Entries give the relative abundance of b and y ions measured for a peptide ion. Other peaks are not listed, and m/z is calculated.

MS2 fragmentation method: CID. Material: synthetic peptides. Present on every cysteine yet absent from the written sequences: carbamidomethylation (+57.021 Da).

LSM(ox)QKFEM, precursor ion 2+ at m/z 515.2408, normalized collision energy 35
150.058 = 0.15 y1
201.123 = 0.19 b2
279.101 = 0.11 y2
302.660 = 0.02 b5++
341.665 = 0.02 y5++
348.159 = 0.06 b3
376.194 = 0.10 b6++
415.183 = 0.80 y6++
426.169 = 0.10 y3
440.715 = 1.00 b7++
458.699 = 0.90 y7++
476.217 = 0.16 b4
554.264 = 0.20 y4
604.312 = 0.17 b5
682.323 = 0.27 y5
751.381 = 0.40 b6
829.358 = 0.46 y6
880.423 = 0.99 b7
916.390 = 0.25 y7

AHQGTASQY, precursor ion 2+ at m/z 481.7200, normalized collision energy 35
182.081 = 0.47 y1
209.103 = 0.07 b2
248.119 = 0.01 b5++
283.638 = 0.01 b6++
310.140 = 0.17 y2
327.154 = 0.06 b7++
337.162 = 0.02 b3
391.183 = 0.47 b8++
397.172 = 0.17 y3
446.201 = 0.02 y8++
468.209 = 0.18 y4
495.231 = 0.07 b5
566.268 = 0.31 b6
569.257 = 0.02 y5
626.278 = 0.02 y6
653.300 = 0.26 b7
754.337 = 0.07 y7
781.359 = 1.00 b8

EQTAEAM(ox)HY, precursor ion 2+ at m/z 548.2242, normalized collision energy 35
182.081 = 0.07 y1
258.108 = 0.07 b2
319.140 = 0.13 y2
359.156 = 0.03 b3
419.674 = 0.23 y7++
430.193 = 0.02 b4
457.687 = 0.51 b8++
466.175 = 0.42 y3
483.703 = 0.24 y8++
537.213 = 1.00 y4
559.236 = 0.01 b5
666.255 = 0.91 y5
737.292 = 0.33 y6
838.340 = 0.47 y7
914.367 = 0.03 b8
966.399 = 0.12 y8

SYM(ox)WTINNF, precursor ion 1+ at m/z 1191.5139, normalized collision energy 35
394.172 = 0.04 y3
398.138 = 0.11 b3
507.256 = 0.07 y4
584.217 = 0.22 b4
608.304 = 0.29 y5
685.265 = 0.53 b5
794.383 = 0.40 y6
798.349 = 0.80 b6
912.392 = 0.36 b7
941.419 = 0.40 y7
1026.435 = 1.00 b8